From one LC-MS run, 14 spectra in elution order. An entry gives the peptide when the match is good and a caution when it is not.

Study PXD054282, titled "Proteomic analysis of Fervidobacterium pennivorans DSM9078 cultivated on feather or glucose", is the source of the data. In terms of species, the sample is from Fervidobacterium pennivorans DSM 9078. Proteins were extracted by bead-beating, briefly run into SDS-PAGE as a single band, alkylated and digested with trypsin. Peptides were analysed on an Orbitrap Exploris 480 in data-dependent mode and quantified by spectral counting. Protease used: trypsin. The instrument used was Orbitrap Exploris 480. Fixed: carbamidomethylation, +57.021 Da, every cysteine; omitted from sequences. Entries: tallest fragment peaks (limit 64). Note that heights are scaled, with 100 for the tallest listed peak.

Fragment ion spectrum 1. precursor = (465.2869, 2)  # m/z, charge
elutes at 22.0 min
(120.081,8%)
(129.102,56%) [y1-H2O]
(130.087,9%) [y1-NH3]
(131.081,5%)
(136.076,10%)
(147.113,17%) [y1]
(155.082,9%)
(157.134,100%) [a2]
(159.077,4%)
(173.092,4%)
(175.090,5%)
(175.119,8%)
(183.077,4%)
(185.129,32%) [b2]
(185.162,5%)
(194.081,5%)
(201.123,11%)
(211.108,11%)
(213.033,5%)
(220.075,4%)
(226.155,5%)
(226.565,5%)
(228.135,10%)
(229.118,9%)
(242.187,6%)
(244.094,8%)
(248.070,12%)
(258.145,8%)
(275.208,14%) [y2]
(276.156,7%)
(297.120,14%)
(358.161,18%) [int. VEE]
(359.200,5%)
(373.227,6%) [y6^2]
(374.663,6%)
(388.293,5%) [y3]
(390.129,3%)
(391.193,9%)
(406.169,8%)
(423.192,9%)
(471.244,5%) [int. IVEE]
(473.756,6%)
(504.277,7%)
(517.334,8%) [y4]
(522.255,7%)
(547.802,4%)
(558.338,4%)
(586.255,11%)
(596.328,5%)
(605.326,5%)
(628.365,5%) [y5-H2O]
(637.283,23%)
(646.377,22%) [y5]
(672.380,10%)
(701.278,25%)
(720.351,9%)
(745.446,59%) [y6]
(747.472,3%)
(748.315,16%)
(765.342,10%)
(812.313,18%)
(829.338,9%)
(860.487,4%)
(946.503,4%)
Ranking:
- AIVEEIKK	very strong
Mods: none
Calculated mass: 928.5593 Da
Intensity explained: 47%
Neutral mass: 928.559 Da
Another precursor seems to contribute: VQDYM(+15.99)EK/2 at m/z 464.71, with 228.14 is b2, 276.16 is y2, 423.19 is y3, 586.26 is y4, 701.28 is y5, 829.34 is y6

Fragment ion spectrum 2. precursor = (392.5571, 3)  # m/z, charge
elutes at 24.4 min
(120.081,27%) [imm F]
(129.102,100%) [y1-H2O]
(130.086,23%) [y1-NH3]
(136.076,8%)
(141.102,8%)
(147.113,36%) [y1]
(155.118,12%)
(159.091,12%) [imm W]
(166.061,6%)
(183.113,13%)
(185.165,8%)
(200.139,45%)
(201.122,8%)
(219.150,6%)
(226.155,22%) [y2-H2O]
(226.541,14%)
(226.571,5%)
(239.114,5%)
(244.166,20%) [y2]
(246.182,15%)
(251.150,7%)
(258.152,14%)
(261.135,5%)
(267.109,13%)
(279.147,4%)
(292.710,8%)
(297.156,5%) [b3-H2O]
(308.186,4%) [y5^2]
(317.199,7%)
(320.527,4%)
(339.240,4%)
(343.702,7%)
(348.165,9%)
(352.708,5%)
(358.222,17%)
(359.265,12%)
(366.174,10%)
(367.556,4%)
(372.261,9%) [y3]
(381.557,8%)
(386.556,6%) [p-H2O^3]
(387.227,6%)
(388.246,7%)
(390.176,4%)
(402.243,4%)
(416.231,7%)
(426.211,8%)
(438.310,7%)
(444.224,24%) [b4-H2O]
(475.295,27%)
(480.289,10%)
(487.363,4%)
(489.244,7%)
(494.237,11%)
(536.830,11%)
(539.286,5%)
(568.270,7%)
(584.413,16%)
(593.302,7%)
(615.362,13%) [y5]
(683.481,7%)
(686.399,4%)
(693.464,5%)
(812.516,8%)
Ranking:
- EGKFVGWKPK	strong
Mods: none
Calculated mass: 1174.6499 Da
Intensity explained: 39%
Neutral mass: 1174.649 Da
Another precursor seems to contribute: NIHEVPKLVK/3 at m/z 392.91, with 246.18 is y2, 359.27 is y3, 487.36 is y4, 494.24 is b4, 584.41 is y5, 593.30 is b5, 683.48 is y6

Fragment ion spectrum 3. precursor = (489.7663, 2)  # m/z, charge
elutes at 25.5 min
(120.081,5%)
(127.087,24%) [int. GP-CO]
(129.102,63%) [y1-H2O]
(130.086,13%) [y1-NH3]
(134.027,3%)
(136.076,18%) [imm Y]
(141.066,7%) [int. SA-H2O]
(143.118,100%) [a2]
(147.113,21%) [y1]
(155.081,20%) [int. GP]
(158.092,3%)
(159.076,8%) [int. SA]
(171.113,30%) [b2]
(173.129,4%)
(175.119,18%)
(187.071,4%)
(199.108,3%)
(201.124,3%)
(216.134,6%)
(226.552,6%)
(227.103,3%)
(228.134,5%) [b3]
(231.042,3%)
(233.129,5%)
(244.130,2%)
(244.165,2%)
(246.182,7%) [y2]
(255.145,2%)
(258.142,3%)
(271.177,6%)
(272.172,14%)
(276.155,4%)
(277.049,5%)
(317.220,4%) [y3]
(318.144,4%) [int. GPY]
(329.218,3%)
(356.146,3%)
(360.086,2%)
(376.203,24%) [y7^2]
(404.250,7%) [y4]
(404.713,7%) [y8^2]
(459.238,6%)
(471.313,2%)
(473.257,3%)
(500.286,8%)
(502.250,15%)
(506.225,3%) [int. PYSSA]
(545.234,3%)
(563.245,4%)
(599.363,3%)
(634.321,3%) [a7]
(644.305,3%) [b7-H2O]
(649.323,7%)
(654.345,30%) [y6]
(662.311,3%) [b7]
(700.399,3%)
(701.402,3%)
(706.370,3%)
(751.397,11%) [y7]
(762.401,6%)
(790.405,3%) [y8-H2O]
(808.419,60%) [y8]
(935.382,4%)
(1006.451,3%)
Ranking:
- AVGPYSSAVK	very strong
Mods: none
Calculated mass: 977.5182 Da
Intensity explained: 72%
Neutral mass: 977.518 Da

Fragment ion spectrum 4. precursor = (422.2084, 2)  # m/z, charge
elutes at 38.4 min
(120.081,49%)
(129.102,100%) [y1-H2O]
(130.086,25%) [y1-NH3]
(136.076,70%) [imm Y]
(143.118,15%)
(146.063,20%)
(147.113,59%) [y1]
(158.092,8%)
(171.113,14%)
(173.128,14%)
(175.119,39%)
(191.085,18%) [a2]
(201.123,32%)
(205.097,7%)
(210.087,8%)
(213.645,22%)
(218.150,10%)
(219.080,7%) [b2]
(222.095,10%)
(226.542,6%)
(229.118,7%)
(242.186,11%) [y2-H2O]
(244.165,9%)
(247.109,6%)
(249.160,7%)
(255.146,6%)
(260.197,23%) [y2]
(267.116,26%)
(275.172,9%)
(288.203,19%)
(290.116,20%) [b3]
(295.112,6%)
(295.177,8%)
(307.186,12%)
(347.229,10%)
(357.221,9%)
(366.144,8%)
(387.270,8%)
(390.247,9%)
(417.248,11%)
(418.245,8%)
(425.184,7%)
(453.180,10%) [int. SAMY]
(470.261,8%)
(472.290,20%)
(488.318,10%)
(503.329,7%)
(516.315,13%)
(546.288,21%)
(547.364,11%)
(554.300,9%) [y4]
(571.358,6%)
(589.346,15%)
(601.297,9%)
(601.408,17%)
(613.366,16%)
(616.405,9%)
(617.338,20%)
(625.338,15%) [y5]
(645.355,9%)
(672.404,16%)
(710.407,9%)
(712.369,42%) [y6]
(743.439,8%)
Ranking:
- MSAMYLK	strong
Mods: none
Calculated mass: 842.4030 Da
Intensity explained: 38%
Neutral mass: 842.402 Da
Another precursor seems to contribute: LRSPYVEELR/3 at m/z 421.23, with 175.12 is y1, 288.20 is y2, 357.22 is b3, 417.25 is y3, 546.29 is y4, 617.34 is b5, 645.36 is y5

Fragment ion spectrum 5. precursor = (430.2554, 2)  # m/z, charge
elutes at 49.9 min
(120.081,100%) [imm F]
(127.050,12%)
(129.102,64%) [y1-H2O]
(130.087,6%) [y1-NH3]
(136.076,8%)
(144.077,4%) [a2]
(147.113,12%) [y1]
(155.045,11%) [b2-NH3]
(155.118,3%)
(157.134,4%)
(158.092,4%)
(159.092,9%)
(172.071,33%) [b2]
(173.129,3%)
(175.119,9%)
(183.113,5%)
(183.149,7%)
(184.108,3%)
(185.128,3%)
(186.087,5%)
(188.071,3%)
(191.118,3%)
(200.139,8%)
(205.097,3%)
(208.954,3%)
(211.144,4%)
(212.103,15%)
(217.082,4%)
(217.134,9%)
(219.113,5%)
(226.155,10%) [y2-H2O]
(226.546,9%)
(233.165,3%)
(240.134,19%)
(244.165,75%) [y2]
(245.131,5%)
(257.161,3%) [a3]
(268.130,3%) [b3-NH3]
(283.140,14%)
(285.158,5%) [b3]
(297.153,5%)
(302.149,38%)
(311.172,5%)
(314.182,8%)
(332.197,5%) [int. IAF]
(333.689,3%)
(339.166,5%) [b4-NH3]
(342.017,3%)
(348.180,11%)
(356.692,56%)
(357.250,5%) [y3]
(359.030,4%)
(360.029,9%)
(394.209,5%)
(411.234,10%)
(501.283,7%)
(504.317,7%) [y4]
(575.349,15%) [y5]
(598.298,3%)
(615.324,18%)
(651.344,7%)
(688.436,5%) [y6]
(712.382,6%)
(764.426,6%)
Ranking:
- GNIAFIPK	very strong
Mods: none
Calculated mass: 858.4963 Da
Intensity explained: 49%
Neutral mass: 858.496 Da

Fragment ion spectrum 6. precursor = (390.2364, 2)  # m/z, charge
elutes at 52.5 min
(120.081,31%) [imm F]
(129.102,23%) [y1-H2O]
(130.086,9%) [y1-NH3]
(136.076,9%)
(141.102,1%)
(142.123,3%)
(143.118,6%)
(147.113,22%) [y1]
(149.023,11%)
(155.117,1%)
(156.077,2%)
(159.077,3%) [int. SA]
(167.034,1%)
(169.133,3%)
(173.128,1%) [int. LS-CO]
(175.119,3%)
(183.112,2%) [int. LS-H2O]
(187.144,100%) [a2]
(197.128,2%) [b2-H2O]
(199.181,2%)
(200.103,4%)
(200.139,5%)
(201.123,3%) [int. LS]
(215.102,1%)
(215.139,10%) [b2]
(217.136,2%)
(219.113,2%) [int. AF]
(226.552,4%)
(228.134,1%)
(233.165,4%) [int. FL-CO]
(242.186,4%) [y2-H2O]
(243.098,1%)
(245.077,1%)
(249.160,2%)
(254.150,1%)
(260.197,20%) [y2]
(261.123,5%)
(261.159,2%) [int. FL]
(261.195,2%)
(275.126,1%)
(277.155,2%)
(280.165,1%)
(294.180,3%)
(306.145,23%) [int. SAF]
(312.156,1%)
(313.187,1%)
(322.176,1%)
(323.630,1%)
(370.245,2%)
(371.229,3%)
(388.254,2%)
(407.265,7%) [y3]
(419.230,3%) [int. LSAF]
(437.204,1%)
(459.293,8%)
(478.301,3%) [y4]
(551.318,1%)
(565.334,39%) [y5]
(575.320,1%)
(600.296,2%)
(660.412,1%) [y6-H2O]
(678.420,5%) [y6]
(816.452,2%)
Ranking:
- TLSAFLK	very strong
Mods: none
Calculated mass: 778.4589 Da
Intensity explained: 75%
Neutral mass: 778.458 Da

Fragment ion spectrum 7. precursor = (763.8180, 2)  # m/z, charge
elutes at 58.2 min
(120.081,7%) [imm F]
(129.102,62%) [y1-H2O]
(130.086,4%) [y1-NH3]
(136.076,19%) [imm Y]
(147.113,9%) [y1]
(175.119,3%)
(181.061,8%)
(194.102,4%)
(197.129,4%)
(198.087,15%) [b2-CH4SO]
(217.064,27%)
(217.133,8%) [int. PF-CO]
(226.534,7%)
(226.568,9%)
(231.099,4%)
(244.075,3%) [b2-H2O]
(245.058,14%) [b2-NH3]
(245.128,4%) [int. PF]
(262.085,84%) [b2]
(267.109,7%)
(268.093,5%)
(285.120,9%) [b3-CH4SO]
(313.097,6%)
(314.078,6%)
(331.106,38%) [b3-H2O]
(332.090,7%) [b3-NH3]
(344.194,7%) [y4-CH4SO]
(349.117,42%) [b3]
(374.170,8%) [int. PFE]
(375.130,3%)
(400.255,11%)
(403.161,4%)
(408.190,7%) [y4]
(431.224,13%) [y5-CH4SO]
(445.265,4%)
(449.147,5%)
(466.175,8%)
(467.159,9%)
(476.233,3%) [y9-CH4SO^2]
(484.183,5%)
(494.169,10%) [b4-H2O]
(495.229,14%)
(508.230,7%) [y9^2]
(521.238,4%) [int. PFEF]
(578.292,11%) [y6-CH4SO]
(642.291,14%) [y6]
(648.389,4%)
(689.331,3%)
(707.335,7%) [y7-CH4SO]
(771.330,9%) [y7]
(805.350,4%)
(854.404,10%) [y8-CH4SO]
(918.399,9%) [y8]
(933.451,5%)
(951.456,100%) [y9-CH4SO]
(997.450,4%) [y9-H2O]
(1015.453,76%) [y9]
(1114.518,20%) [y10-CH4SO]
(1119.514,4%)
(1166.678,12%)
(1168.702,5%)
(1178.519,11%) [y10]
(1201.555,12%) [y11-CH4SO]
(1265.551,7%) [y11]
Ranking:
- M(+15.99)NSYPFEFSGGM(+15.99)K	very strong
Mods: oxidation on M1 and oxidation on M12
Calculated mass: 1525.6218 Da
Intensity explained: 78%
Neutral mass: 1525.621 Da

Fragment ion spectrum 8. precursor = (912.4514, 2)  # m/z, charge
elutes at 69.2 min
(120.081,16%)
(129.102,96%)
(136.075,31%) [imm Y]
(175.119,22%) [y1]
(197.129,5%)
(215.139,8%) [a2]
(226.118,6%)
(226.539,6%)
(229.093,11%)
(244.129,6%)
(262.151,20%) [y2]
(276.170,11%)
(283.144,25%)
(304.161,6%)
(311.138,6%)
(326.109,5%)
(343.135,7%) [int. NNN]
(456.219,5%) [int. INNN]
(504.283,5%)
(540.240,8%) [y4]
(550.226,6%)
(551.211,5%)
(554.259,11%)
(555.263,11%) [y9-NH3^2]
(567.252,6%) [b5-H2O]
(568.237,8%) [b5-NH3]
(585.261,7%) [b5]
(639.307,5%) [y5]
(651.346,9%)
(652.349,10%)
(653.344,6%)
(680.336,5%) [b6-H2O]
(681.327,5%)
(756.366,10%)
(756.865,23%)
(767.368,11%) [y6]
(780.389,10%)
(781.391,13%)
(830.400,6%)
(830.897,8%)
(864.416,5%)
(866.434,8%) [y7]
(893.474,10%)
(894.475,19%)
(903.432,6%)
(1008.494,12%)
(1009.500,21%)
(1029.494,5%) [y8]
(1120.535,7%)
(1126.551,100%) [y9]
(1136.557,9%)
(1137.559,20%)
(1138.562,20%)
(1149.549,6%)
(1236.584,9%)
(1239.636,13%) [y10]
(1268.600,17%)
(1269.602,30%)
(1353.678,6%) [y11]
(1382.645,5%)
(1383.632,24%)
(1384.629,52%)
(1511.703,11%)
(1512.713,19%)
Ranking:
- EINNNLPYVQVYDSR	very strong
Mods: none
Calculated mass: 1822.8850 Da
Intensity explained: 31%
Neutral mass: 1822.888 Da

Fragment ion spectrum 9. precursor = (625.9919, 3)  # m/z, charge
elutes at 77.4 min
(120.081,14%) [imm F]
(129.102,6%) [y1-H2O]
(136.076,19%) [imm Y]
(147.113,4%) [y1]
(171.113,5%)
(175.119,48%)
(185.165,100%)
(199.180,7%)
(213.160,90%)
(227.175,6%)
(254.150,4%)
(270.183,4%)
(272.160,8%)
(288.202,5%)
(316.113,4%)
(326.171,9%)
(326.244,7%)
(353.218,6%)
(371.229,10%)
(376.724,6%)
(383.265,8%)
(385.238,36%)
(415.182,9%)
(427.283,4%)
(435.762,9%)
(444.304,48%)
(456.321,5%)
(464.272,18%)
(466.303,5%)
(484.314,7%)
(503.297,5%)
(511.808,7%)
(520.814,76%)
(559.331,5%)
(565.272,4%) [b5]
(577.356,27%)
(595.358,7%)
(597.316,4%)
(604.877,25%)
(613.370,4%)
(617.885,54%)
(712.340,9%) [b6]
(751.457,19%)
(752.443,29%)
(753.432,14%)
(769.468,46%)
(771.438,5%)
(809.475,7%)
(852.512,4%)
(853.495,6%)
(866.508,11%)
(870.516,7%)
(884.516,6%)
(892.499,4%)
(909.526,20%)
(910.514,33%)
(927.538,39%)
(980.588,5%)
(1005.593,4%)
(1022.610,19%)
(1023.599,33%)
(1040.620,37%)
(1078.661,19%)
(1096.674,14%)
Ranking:
- SRYSAFYGTNLENLLK	weak
Neutral mass: 1874.954 Da

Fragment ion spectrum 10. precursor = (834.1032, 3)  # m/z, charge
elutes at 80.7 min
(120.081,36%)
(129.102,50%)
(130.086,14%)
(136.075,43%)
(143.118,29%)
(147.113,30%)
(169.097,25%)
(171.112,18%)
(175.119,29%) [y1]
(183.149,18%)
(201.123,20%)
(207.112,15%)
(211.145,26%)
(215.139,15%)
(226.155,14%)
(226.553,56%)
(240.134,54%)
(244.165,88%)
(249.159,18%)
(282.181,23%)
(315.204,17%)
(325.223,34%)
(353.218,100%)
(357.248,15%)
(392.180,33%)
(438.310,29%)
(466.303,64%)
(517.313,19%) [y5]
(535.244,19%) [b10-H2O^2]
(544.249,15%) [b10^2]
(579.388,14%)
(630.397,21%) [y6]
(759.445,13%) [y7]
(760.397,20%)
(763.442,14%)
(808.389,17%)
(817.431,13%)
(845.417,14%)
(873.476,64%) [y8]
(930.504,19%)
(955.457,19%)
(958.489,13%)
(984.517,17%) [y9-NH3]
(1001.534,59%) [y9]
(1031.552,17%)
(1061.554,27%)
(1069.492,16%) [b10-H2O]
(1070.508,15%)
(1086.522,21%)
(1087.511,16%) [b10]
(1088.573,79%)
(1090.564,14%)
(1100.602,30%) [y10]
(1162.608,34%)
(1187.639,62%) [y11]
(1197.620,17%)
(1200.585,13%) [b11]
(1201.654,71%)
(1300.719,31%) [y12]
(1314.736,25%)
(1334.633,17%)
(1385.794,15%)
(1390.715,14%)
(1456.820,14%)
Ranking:
- STNPSKDQQTIISVQNELSALAR	strong
Mods: none
Calculated mass: 2499.2929 Da
Intensity explained: 23%
Neutral mass: 2499.288 Da
Another precursor seems to contribute: IPAAILGTSNCVLLPK/2 at m/z 833.98, with 147.11 is y1, 211.15 is b2, 244.17 is y2, 282.18 is b3, 353.22 is b4, 357.25 is y3, 466.30 is b5, 579.39 is b6, 930.50 is y8, 1031.55 is y9, 1088.57 is y10, 1201.65 is y11, 1314.74 is y12, 1456.82 is y14

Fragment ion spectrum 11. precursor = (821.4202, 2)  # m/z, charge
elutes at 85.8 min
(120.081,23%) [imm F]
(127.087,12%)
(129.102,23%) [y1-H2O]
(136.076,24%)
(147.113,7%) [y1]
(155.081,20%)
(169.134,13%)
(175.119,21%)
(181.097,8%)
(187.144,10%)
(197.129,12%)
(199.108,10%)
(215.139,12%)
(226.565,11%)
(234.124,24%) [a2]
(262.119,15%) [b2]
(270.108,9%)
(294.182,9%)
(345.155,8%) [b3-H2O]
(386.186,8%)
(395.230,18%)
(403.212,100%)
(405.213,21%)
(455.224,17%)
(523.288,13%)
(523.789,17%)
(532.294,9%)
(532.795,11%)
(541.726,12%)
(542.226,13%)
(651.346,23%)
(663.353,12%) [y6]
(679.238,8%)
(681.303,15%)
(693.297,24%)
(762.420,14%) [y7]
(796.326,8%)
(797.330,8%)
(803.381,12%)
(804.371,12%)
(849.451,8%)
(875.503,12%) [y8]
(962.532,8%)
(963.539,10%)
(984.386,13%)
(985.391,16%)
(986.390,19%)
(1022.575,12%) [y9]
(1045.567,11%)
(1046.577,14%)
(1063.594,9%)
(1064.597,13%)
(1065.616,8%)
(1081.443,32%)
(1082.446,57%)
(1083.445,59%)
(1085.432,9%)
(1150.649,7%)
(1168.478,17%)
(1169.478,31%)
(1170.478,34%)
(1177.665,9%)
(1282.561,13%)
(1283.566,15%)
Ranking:
- NFTEQFIVSNMIAK	strong
Mods: none
Calculated mass: 1640.8232 Da
Intensity explained: 14%
Neutral mass: 1640.826 Da

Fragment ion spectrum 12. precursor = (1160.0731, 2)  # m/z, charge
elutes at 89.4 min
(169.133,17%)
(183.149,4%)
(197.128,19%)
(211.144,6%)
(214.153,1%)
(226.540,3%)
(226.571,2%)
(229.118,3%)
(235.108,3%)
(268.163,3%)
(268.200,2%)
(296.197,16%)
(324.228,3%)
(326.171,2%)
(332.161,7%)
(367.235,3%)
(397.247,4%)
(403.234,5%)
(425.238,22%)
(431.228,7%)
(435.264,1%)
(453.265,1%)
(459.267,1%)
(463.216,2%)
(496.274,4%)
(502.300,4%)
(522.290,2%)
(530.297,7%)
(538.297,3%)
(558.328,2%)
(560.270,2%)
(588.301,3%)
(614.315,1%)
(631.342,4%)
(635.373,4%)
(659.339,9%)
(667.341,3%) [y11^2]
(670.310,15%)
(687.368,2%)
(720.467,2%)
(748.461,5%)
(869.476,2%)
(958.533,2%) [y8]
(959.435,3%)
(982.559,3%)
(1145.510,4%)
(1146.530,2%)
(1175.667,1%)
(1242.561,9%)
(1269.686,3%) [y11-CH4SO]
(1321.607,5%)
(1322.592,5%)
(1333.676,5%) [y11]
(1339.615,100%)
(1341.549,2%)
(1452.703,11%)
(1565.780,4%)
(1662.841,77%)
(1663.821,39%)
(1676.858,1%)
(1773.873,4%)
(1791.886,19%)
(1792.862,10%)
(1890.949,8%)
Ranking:
- ELSELADEVPDYPQVM(+15.99)LNIK	weak
Neutral mass: 2318.132 Da

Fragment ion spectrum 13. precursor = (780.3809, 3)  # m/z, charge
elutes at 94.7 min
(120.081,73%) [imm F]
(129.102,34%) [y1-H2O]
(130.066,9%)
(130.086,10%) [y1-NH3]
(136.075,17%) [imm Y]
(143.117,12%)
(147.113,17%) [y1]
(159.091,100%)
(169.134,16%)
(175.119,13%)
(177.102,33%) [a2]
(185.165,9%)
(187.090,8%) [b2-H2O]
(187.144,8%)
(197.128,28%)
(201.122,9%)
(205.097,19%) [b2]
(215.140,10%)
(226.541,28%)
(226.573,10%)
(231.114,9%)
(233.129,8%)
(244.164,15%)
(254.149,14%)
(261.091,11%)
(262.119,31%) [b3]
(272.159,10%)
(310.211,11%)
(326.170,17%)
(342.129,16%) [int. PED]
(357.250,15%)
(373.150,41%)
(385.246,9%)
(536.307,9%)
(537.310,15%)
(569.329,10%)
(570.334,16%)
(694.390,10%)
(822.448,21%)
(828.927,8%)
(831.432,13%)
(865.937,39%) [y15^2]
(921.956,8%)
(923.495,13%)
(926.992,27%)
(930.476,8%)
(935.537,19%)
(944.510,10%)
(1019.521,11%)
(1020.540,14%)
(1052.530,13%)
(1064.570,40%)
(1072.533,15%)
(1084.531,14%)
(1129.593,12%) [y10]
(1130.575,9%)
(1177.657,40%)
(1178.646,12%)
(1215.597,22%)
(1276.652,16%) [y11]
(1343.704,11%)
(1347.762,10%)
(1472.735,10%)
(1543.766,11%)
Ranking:
- GFGAFEPEDIFGYKESGTFLK	strong
Mods: none
Calculated mass: 2338.1158 Da
Intensity explained: 28%
Neutral mass: 2338.121 Da
Another precursor seems to contribute: DAWIPVIAEKYEFVNSTTVR/3 at m/z 780.07, with 175.12 is y1, 373.15 is b3, 923.50 is y8, 1215.60 is y10, 1343.70 is y11, 1472.74 is y12, 1543.77 is y13

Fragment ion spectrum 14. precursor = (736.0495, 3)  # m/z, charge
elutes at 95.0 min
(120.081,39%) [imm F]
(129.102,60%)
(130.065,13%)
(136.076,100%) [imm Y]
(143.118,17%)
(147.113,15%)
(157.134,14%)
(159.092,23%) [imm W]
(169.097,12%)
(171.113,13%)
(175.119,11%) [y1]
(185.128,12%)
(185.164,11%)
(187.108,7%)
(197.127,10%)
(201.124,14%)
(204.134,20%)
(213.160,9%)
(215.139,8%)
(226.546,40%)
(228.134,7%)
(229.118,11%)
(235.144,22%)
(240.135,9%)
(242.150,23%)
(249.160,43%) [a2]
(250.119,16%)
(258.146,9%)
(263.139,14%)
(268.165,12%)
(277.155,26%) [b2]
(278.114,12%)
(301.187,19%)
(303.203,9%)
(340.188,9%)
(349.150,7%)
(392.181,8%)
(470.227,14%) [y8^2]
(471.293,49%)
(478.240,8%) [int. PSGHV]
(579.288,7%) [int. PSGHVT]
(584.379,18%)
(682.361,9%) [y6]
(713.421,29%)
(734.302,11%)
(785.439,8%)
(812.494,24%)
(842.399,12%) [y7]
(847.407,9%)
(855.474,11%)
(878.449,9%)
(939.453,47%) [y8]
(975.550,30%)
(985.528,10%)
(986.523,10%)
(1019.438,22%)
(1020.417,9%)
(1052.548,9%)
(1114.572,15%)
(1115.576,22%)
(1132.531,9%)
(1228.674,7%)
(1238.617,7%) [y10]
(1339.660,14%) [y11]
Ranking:
- YIIPSGHVTWLPCGFFVGR	strong
Mods: only the fixed ones
Calculated mass: 2205.1194 Da
Intensity explained: 32%
Neutral mass: 2205.127 Da